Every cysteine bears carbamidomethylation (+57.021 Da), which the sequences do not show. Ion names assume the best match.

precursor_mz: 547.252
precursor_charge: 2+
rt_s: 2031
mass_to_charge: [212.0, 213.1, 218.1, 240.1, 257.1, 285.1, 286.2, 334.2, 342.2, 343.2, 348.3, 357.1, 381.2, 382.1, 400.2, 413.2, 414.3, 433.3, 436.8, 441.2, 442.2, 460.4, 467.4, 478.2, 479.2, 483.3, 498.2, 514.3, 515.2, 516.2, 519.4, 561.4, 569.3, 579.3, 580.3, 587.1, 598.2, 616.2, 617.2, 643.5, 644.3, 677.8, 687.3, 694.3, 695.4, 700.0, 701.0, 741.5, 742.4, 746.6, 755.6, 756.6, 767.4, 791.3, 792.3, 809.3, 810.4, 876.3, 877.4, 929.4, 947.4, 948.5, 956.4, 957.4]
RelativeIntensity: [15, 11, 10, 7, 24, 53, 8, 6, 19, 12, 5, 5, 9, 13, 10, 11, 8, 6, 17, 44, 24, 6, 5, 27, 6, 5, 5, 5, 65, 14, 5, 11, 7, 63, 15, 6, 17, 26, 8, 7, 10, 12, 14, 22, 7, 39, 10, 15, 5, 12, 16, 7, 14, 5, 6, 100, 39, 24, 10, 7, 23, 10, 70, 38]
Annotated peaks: 218.1 is y2 | 381.2 is y3 | 478.2 is y4 | 579.3 is y5 | 694.3 is y6 | 809.3 is y7 | 956.4 is y8 | 285.1 is b2 | 400.2 is b3 | 515.2 is b4 | 616.2 is b5 | 357.1 is b6++ | 876.3 is b7 | 947.4 is b8 | 791.3 is y7-H2O | 792.3 is y7-NH3 | 382.1 is b3-H2O | 498.2 is b4-NH3 | 598.2 is b5-H2O | 929.4 is b8-H2O | 257.1 is a2 | 479.2 is y4 isotope | 516.2 is b4 isotope | 580.3 is y5 isotope | 617.2 is b5 isotope | 810.4 is y7 isotope | 877.4 is b7 isotope | 948.5 is b8 isotope | 957.4 is y8 isotope
Candidates:
  HFDDTPYAK (confidence 0.99)
Mods: none; Molecular formula: C50H68N12O16; Explained intensity: 64%; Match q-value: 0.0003; Protein: Pts system, lichenan-specific IIa component (licA, Q602A8); Protein positions: 247-255; Measured neutral mass: 1092.489 Da

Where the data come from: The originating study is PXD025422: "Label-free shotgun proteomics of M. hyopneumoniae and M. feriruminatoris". The study's record names Mesomycoplasma hyopneumoniae 232 and Mycoplasma feriruminatoris. Sample conditions: strain: 232; material: cells; medium: Hayflick medium without glucose with 0.5% sodium pyruvate; time: 48 h growth. enzyme=trypsin. Instrument: LTQ Orbitrap Velos (fragmentation by CID). Low-resolution MS/MS; allow 0.5 m/z on fragment masses.